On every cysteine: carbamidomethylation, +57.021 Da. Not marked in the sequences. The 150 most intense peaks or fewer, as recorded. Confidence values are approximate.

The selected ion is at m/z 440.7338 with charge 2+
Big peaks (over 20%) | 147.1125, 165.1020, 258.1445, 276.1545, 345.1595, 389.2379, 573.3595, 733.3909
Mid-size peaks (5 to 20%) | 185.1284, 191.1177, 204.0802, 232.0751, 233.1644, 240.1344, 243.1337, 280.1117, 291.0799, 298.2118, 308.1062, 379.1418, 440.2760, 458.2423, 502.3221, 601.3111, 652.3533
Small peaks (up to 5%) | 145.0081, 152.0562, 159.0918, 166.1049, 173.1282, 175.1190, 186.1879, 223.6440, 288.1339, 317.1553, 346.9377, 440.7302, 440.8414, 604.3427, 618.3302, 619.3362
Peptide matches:
* FCALLEK, probability 0.99
Modifications: only the fixed ones; Share of listed intensity explained: 70%; Backbone bonds with an ion: 6 of 6; From protein: Nucleolar protein 14 (nol-14, Q9N3Q9); Position in protein: 411-417; Measured neutral mass: 879.453 Da; Stretches of unproven order: none
Fragment annotation: 147.1125: y1, 185.1284: internal AL, 204.0802: internal CA-CO, 232.0751: internal CA, 243.1337: internal LE, 258.1445: y2-H2O, 276.1545: y2, 280.1117: a2, 298.2118: internal ALL, 308.1062: b2, 345.1595: internal CAL, 379.1418: b3, 389.2379: y3, 440.7302: precursor++, 458.2423: internal CALL, 502.3221: y4, 573.3595: y5, 733.3909: y6

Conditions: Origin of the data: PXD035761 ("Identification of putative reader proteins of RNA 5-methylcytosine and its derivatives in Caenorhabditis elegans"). Sample from Caenorhabditis elegans. The sample: material: whole worm lysate, RNA bait pulldown; time: gravid adult; medium: NGM plates with E. coli HB101. Proteins were digested with trypsin. Data acquired on Q Exactive. Where isotope peaks gave a fragment's charge, it was converted to its singly charged m/z.